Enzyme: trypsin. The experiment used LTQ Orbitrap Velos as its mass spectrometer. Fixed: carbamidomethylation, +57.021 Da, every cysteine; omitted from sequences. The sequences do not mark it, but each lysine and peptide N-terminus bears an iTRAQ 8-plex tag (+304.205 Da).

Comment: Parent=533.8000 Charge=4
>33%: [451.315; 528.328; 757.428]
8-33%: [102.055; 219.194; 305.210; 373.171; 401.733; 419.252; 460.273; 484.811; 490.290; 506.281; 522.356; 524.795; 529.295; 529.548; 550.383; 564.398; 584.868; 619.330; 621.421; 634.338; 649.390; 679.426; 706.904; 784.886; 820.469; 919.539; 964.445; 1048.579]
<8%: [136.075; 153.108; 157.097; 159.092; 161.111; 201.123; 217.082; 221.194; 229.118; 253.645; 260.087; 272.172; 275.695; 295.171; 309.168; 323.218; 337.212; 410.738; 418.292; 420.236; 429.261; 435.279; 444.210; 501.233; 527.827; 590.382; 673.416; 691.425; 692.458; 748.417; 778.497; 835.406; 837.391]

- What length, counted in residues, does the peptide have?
  13 residues long.

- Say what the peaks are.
  435.279	y4 2+
484.811	y5 2+
528.328	y6 2+
584.868	y7 2+
649.390	y8 2+
706.904	y9 2+
757.428	y10 2+
419.252	b1
490.290	b2
619.330	b3
835.406	b5
964.445	b6
590.382	y2-NH3
748.417	y10-H2O 2+
529.295	parent-H2O 4+
529.548	parent-NH3 4+
102.055	immonium E
136.075	immonium Y
305.210	cleaved tag

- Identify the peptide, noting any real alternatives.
  NAETN[Deamidated]EISVVYKR (99%)